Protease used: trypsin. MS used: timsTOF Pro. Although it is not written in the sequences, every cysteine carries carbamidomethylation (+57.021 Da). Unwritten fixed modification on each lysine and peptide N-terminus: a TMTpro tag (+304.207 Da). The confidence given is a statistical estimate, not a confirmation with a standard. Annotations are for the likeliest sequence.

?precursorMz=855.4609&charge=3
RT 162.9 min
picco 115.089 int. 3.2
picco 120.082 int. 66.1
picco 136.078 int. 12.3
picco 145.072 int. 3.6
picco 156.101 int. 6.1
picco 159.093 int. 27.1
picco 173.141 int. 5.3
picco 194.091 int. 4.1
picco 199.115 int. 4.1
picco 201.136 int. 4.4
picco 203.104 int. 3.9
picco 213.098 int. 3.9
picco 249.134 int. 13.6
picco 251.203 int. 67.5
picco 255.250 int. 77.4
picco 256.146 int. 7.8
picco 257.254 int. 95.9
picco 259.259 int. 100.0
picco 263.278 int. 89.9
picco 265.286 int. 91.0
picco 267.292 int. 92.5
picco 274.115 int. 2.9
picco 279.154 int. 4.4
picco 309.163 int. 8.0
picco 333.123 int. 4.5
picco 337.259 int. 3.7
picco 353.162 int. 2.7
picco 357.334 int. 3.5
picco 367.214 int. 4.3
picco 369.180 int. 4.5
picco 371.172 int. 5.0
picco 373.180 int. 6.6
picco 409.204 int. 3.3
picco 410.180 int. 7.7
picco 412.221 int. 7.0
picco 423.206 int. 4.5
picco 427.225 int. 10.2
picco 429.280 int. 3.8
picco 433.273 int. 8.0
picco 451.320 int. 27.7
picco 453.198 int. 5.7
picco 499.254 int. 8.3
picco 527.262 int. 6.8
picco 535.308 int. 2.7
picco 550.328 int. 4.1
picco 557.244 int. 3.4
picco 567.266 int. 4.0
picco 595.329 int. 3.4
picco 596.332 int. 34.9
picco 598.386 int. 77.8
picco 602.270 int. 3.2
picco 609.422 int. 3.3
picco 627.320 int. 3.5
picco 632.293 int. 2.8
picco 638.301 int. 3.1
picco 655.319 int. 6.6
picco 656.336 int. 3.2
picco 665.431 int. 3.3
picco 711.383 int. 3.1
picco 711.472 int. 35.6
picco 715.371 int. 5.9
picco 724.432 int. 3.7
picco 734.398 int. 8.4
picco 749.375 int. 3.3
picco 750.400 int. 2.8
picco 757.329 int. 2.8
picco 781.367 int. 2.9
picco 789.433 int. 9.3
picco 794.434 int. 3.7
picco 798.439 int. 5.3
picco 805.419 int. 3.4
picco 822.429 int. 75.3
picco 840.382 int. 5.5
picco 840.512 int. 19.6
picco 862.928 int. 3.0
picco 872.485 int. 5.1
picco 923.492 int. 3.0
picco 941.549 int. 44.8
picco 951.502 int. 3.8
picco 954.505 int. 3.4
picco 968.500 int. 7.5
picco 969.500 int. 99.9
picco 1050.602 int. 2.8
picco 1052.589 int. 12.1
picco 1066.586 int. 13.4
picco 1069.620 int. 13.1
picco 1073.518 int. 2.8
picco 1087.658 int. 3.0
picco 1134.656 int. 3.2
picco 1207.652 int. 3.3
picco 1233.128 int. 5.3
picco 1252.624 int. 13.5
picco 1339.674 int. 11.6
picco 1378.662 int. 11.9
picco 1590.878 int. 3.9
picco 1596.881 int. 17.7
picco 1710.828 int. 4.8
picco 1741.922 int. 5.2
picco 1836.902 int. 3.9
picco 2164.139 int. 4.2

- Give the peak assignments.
  120.082 → F immonium
136.078 → Y immonium
159.093 → W immonium
353.162 → int. PWS-18
371.172 → int. PWS
433.273 → b1
451.320 → y1
527.262 → int. PWSGV
535.308 → y6^2
596.332 → b2
598.386 → y2
655.319 → int. PWSGVQ
711.472 → y3
789.433 → y11-18^2
794.434 → a4
798.439 → y11^2
822.429 → b4
840.512 → y4
941.549 → y5
951.502 → b5-18
969.500 → b5
1052.589 → y6-17
1069.620 → y6
1252.624 → b7
1339.674 → b8
1378.662 → b9-18
1836.902 → b13-17

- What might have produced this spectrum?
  {"QYPEFPWSGVQTEIFK": "99%"}

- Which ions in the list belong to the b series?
  b1, b2, b4, b5, b7 and b8.

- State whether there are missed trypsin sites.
  Zero.

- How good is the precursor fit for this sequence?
  The m/z calculates to 855.4609, so the error is 0.0 ppm.

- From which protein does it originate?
  Tubulin tyrosine ligase-like family, member 12 (Ttll12, G3HXU0), residues 549 to 564.